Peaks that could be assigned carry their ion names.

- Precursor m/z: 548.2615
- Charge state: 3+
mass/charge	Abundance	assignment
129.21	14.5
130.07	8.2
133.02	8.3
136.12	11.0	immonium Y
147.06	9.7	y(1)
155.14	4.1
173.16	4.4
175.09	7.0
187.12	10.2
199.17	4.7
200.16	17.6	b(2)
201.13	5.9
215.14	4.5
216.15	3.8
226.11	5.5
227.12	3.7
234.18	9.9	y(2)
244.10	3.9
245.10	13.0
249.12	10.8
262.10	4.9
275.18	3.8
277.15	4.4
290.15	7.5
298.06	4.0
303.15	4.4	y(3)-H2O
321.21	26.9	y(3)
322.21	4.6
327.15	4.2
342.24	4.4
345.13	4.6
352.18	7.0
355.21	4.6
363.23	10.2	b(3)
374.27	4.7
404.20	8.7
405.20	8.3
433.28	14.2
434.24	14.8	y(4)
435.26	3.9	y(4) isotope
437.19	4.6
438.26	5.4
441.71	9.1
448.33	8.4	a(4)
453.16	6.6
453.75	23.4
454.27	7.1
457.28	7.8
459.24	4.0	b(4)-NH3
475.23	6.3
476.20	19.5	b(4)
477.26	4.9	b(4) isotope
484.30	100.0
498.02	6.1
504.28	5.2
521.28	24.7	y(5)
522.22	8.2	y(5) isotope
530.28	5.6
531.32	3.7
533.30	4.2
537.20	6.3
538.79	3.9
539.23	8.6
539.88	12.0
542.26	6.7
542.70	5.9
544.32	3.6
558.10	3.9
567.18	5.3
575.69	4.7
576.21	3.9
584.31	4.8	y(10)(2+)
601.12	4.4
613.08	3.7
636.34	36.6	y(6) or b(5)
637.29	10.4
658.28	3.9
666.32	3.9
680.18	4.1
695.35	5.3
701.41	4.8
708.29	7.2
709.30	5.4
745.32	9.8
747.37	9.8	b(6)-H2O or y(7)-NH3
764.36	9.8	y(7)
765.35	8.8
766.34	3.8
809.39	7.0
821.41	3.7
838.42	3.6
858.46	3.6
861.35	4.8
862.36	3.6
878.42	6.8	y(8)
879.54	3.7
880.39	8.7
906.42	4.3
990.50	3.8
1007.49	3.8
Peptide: AKYIC[Carbamidomethyl]ENQDSISSK
Conf.: near certain
Modified residues: carbamidomethylation on C5
Elemental formula: C68H111N19O26S
Bonds covered: 10 of 13
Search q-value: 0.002
From protein: Albumin (ALB, P02768)
Protein positions: 285-298
Neutral mass: 1641.763 Da
Cleavage: one end was not made by the enzyme
Order not fixed by the main ion series: A1-K2, C5-E6, Q8-D9

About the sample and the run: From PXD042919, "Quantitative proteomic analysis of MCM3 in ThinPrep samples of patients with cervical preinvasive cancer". Organism of origin: Homo sapiens. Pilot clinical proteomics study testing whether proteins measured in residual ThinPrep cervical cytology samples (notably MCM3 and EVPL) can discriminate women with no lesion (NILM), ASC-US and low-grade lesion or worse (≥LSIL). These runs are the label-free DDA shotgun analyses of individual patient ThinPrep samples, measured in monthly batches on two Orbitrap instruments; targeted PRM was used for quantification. Experimental condition: material: cervical cytology cells (ThinPrep liquid-based sample); method: Orbitrap Fusion Lumos, DDA. The protease used was trypsin. Fragment m/z values are accurate only to about 0.5.